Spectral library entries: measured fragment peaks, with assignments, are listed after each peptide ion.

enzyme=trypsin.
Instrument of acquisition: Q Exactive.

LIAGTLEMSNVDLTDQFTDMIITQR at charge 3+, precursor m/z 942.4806
101.071 [13.45] [imm(Q)] 104.053 [7.32] [imm(M)] 111.459 [5.18] 112.087 [5.01] [imm(R-NH3)] 120.081 [90.48] [imm(F)] 129.066 [6.39] [internal-AG]
129.102 [18.55] 133.061 [6.60] 147.113 [7.84] 175.119 [42.26] [y1] 187.145 [5.93] [internal-TL-CO] 188.999 [5.07]
197.128 [8.65] [internal-TL-H2O] 199.181 [58.20] [a2] 201.085 [4.64] 201.124 [23.99] [internal-DL-CO] 212.102 [9.06] 214.119 [5.12] [internal-NV]
215.139 [9.06] [internal-TL] 217.082 [32.54] [internal-TD] 217.133 [14.01] 227.175 [31.10] [b2] 229.118 [5.81] [internal-DL] 233.165 [43.21]
234.107 [4.84] 243.134 [14.50] [internal-LE] 244.092 [9.38] [internal-DQ] 244.165 [10.25] 245.130 [6.93] [internal-MI] 252.097 [4.98]
261.159 [42.70] 286.151 [7.54] [y2-NH3] 303.177 [21.07] [y2] 312.155 [6.48] 325.187 [21.37] [internal-ITQ-H2O] 331.169 [5.39]
343.196 [11.71] [internal-ITQ] 390.202 [10.03] 404.226 [54.83] [y3] 416.173 [5.84] 438.271 [6.49] [b5-H2O] 444.078 [12.94]
456.281 [6.20] [b5] 459.219 [34.50] 472.243 [7.03] 517.311 [76.07] [y4] 523.250 [6.27] 547.216 [7.23]
585.330 [5.20] 604.307 [3.02] 630.392 [30.96] [y5] 752.352 [9.81] 761.435 [55.32] [y6] 769.669 [6.04]
876.453 [64.01] [y7] 878.461 [1.06] 946.274 [6.82] 946.465 [22.01] [y16-H2O(2+)] 947.457 [8.22] 977.501 [100.00] [y8]
1012.518 [8.06] [b10-H2O] 1109.567 [14.22] 1124.585 [42.97] [y9] 1125.574 [12.55] 1191.580 [8.37] 1206.602 [88.48]
1208.625 [10.47] 1236.627 [12.71] 1252.635 [9.55] [y10] 1367.662 [22.79] [y11] 2056.717 [7.26] 2626.349 [9.41]
2873.619 [9.60]
ID confidence: 90%